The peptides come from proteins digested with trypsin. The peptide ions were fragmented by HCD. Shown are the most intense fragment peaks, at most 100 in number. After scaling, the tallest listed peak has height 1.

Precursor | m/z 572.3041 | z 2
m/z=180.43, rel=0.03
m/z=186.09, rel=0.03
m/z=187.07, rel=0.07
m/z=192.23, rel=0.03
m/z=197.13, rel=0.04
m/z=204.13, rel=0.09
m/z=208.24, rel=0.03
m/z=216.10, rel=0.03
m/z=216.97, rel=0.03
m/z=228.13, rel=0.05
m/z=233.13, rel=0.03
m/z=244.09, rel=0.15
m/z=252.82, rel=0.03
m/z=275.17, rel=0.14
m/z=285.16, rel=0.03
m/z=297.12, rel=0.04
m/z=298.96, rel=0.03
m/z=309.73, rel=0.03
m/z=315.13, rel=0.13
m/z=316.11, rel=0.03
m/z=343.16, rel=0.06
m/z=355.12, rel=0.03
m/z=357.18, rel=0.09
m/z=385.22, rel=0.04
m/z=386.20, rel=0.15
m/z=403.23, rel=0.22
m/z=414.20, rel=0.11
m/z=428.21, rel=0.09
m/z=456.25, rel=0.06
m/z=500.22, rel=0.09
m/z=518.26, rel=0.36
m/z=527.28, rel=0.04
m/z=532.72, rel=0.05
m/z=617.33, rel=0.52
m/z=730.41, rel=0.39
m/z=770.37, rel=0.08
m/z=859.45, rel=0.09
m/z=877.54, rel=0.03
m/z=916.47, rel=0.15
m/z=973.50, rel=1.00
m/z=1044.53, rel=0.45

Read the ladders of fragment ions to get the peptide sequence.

Precursor m/z 572.3041 at 2+ works out to 1142.594 Da neutral mass.

From a start of water plus a proton (19.018), the y ions read from the C-terminal end:
y2 204.13: +185.11 = a mass that would fit G + K
y3 275.17: +71.04 = A
y4 403.23: +128.06 = Q
y5 518.26: +115.03 = D
y6 617.33: +99.07 = V
y7 730.41: +113.08 = L/I
y8 859.45: +129.04 = E
y9 916.47: +57.02 = G
y10 973.50: +57.03 = G
y11 1044.53: +71.03 = A
Gap from the last y ion to MH+: 99.07 = V

b ladder, starting at 1.007 for a proton, read from the N-terminus:
b(n) 228.13: +227.12 = a mass that would fit A + R, or L/I + N, or Q + V
b(n) 285.16: +57.03 = G
b(n) 414.20: +129.04 = E
b(n) 527.28: +113.08 = L/I

Result: VAGGELVDQA[185.11], incomplete where a mass is shown. L = Leu or Ile.

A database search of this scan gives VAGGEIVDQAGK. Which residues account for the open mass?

GK weighs 185.116, for the gap of 185.11.
The peptide's calculated mass is 1142.593 Da.

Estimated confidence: 99%
Ion assignments: 973.50 -> y10 | 617.33 -> y6 | 1044.53 -> y11 | 730.41 -> y7 | 518.26 -> y5 | 403.23 -> y4 | 244.09 -> internal DQ | 916.47 -> y9 | 386.20 -> y4-NH3 | 275.17 -> y3 | 315.13 -> internal DQA | 414.20 -> b5 | 357.18 -> internal GGEI | 859.45 -> y8 | 204.13 -> y2 | 187.07 -> internal GE | 456.25 -> internal IVDQ | 343.16 -> internal VDQ | 228.13 -> b3 | 527.28 -> b6 | 385.22 -> y4-H2O | 285.16 -> b4 | 186.09 -> internal AGG | 216.10 -> internal DQ-CO